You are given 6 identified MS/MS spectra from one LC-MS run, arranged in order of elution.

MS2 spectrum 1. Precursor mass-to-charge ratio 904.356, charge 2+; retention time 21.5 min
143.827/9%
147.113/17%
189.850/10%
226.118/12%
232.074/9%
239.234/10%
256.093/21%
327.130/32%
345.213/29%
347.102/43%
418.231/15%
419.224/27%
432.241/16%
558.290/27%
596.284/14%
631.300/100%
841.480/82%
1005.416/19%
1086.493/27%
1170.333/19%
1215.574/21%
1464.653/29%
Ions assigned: 147.113 [y1+] | 419.224 [y4+] | 631.300 [y6+] | 1005.416 [y9+] | 347.102 [b3+]
ID: DAC[+57.0215]AC[+57.0215]PQC[+57.0215]VDPDSGQK (highly likely, 90%)

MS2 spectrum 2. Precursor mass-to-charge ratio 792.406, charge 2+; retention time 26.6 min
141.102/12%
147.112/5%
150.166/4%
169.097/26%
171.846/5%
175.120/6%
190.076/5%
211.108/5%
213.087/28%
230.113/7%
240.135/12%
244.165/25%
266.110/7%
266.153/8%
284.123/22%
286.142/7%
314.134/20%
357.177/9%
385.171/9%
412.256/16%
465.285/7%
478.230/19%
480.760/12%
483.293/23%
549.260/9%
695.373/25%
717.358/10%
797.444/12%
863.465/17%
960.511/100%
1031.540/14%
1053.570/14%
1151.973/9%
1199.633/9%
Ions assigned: 147.112 [y1+] | 244.165 [y2+] | 412.256 [y4+] | 483.293 [y5+] | 695.373 [y7+] | 863.465 [y9+] | 960.511 [y10+] | 480.760 [y10++] | 1031.540 [y11+] | 1199.633 [y13+] | 169.097 [b2+] | 284.123 [b3+] | 385.171 [b4+] | 266.110 [b3-H2O+] | 141.102 [a2+] | 357.177 [a4+] | 213.087 [internal PD] | 240.135 [internal PAA] | 314.134 [internal PDT] | 478.230 [internal PPAPD]
ID: APDTPAAPPAPDAPAPK (almost certain, 99%)

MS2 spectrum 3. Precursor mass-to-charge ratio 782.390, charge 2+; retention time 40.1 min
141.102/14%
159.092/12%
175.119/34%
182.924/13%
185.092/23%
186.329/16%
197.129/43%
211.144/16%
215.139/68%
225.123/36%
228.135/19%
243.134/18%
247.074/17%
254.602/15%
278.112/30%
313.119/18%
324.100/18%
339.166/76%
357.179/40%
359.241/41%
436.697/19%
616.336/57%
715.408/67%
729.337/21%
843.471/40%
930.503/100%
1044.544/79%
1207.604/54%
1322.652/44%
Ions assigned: 175.119 [y1+] | 359.241 [y3+] | 616.336 [y5+] | 715.408 [y6+] | 843.471 [y7+] | 930.503 [y8+] | 1044.544 [y9+] | 1207.604 [y10+] | 243.134 [b2+] | 357.179 [b3+] | 225.123 [b2-H2O+] | 339.166 [b3-H2O+] | 215.139 [a2+] | 228.135 [internal LN] | 278.112 [internal NY]
ID: ELNYNSQVQEALR (almost certain, 99%)

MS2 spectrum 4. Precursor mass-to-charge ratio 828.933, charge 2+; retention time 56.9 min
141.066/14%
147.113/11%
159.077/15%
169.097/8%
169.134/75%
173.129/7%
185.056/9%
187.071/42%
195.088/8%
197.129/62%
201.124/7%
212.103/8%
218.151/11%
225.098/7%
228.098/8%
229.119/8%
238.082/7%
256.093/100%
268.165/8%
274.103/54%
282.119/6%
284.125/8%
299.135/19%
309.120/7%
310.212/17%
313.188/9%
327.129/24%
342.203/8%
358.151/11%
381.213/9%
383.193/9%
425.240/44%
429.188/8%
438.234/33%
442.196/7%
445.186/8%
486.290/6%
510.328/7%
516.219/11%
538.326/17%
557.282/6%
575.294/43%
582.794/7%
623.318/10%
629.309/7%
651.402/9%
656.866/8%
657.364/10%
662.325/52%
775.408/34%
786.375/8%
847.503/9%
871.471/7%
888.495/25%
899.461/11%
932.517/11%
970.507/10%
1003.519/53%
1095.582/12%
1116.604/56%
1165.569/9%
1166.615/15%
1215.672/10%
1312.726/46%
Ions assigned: 147.113 [y1+] | 218.151 [y2+] | 381.213 [y3+] | 438.234 [y4+] | 575.294 [y5+] | 662.325 [y6+] | 775.408 [y7+] | 888.495 [y8+] | 1003.519 [y9+] | 1116.604 [y10+] | 1215.672 [y11+] | 1312.726 [y12+] | 656.866 [y12++] | 187.071 [b2+] | 274.103 [b3+] | 442.196 [b5+] | 201.124 [y2-NH3+] | 871.471 [y8-NH3+] | 256.093 [b3-H2O+] | 327.129 [b4-H2O+] | 159.077 [a2+] | 169.097 [internal AP] | 169.134 [internal PV-CO] | 195.088 [internal HG] | 197.129 [internal PV] | 225.098 [internal SH] | 229.119 [internal ID] | 268.165 [internal APV] | 282.119 [internal SHG] | 310.212 [internal PVI] | 342.203 [internal IDL] | 358.151 [internal HGY] | 425.240 [internal PVID] | 429.188 [internal HGYA] | 445.186 [internal SHGY] | 538.326 [internal PVIDL] | 657.364 [y12++ isotope]
ID: ADSAPVIDLLSHGYAK (almost certain, 99%)

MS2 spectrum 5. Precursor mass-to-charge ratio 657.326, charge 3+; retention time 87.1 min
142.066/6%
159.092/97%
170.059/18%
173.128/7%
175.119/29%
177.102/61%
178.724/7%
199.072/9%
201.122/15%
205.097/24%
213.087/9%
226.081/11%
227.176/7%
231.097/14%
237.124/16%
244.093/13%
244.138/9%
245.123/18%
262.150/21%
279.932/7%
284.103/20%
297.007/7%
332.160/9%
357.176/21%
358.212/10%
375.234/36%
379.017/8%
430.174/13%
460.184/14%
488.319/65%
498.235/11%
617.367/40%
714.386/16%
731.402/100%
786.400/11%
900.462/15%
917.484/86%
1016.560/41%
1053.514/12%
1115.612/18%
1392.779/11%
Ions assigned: 175.119 [y1+] | 262.150 [y2+] | 375.234 [y3+] | 488.319 [y4+] | 617.367 [y5+] | 731.402 [y6+] | 917.484 [y7+] | 1016.560 [y8+] | 1115.612 [y9+] | 205.097 [b2+] | 244.138 [y2-H2O+] | 245.123 [y2-NH3+] | 358.212 [y3-NH3+] | 714.386 [y6-NH3+] | 900.462 [y7-NH3+] | 460.184 [b5-H2O+] | 177.102 [a2+] | 173.128 [internal IS-CO] | 201.122 [internal IS] | 213.087 [internal ET-H2O] | 226.081 [internal NE-H2O] | 227.176 [internal II] | 231.097 [internal ET] | 244.093 [internal NE] | 357.176 [internal NEI] | 430.174 [internal WNE] | 159.092 [imm. W]
ID: GFGSETEFVVWNEIISR (almost certain, 99%)

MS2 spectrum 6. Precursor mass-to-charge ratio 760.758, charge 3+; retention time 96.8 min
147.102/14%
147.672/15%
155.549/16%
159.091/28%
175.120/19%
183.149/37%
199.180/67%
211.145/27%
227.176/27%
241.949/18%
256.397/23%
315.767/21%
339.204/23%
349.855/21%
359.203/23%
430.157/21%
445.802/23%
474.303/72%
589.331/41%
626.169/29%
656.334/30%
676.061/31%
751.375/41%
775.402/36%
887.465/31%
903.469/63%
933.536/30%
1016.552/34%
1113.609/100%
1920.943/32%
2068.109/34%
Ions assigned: 175.120 [y1+] | 474.303 [y4+] | 589.331 [y5+] | 775.402 [y6+] | 903.469 [y7+] | 1016.552 [y8+] | 1113.609 [y9+] | 227.176 [b2+] | 656.334 [b6+] | 199.180 [a2+] | 183.149 [internal PI-CO] | 211.145 [internal PI] | 339.204 [internal PIQ] | 430.157 [internal EQGD] | 159.091 [imm. W]
ID: LLEQGDLILATPIQWDVLSR (highly likely, 90%)

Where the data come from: In terms of species, the sample is from Madurella mycetomatis. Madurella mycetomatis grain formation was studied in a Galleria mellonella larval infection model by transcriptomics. Mycelia grown 7 days in iron-deplete medium, ground in liquid nitrogen, SDS lysis, FASP tryptic digest; 250 ng peptides on Dionex RSLCnano with Q Exactive, 2 h 13 min gradient, Top15 DDA; Proteome Discoverer search. Sample details: strain: MM55; material: mycelia; treatment: iron limitation; time: 7 days; medium: iron-deplete yeast nitrogen base with glucose and glutamine, pH 6.5; extract: SDS lysate, FASP tryptic digest. The peptides result from digestion with trypsin. Setup: Q Exactive, HCD.